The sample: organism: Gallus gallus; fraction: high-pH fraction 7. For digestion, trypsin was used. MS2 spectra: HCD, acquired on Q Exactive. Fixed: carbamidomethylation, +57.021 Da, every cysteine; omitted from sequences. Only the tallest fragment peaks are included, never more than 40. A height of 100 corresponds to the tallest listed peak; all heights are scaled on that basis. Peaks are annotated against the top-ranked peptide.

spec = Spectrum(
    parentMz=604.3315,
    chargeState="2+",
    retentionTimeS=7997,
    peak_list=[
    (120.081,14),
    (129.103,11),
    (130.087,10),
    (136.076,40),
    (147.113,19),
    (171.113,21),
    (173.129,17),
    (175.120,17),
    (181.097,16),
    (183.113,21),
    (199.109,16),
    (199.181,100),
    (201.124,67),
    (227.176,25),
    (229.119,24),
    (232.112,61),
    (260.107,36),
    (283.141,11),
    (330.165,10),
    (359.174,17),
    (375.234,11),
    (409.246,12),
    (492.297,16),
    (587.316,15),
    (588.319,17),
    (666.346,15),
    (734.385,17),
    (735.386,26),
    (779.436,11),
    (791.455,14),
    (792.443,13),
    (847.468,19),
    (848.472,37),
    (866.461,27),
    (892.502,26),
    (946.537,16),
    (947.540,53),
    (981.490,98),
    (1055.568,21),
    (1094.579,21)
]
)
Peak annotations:
mz,ion
147.113,y1
409.246,y3
666.346,y5
779.436,y6
866.461,y7
981.490,y8
1094.579,y9
227.176,b2
129.103,y1-H2O
130.087,y1-NH3
199.181,a2
330.165,int(SLE)
136.076,Imm-Y
Peptide candidates:
1. LLDSLEQYVK	very high, 99%
PTMs: none
Monoisotopic mass: 1206.6496 Da
Precursor mass error: -1.0 ppm
Termini: one end was not made by the enzyme
Order not shown by the fragments: E6-Q7, Y8-V9